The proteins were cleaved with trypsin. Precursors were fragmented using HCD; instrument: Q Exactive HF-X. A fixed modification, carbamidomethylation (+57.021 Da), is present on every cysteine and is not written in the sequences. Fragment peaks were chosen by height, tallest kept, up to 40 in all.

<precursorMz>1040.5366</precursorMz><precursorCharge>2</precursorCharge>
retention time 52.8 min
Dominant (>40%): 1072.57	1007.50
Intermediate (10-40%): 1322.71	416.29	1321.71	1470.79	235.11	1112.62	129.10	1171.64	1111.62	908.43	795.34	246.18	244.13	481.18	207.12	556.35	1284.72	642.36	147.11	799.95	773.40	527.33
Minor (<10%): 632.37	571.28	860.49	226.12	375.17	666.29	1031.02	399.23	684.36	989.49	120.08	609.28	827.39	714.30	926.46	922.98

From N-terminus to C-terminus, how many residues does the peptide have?
19 residues in total.

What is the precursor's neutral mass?
2079.059 Da, which is the difference m/z − 1.00728 multiplied by 2.

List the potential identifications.
AYM[Oxidation]DKGNLVPDEVTN[Deamidated]GIVK, probability 0.98

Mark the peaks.
129.10: y1-H2O
147.11: y1
207.12: a2
235.11: b2
246.18: y2
416.29: y4
632.37: y6
860.49: y8
1072.57: y10
1171.64: y11
1284.72: y12

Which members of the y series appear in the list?
y1, y2, y4, y6, y8, y10, y11 and y12.

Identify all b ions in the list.
b2.

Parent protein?
Adenylate kinase (adk, A0AAW9JXV1, Carnobacterium maltaromaticum), residues 51 to 69.

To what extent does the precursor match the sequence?
From the calculated m/z, 1040.5170, an error of +18.8 ppm follows.